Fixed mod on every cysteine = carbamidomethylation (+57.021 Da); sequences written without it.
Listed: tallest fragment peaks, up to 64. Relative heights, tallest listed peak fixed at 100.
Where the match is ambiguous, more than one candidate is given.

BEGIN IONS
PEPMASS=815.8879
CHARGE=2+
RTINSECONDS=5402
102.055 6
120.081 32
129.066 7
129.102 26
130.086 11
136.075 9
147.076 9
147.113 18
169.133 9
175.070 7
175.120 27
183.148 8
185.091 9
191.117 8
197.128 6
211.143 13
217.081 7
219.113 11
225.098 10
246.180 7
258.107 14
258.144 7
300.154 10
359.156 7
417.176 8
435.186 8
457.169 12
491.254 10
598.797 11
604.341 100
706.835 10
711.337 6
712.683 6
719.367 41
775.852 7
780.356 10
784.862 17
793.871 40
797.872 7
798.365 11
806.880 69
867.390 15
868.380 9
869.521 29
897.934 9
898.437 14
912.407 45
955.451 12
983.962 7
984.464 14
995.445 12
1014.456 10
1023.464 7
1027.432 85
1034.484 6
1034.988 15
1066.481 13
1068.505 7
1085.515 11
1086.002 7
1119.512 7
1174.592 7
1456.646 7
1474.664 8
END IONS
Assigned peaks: 175.12 y1 +R, 491.25 y5, 604.34 y6 +L, 719.37 y7 +D, 1174.59 y12, 706.84 y14++ +SE[Cation:Na], 219.11 b2 +FA, 457.17 b4 +SE[Cation:Na], 912.41 b9, 1027.43 b10 +D, 1456.65 b15, 191.12 a2, 806.88 precursor-H2O++, 129.07 int AG, 120.08 immonium F
Peptide call: FASEIAGVDDLGTTGR, carrying a sodium ion in place of a proton (+21.982 Da) at an undetermined site (30%); anything else (70%)
Precursor neutral mass: 1629.761 Da

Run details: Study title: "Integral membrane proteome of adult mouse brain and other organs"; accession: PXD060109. Species: Mus musculus. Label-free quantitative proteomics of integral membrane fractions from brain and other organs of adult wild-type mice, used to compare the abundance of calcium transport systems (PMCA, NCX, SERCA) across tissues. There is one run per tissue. Proteins were cut into peptides with trypsin.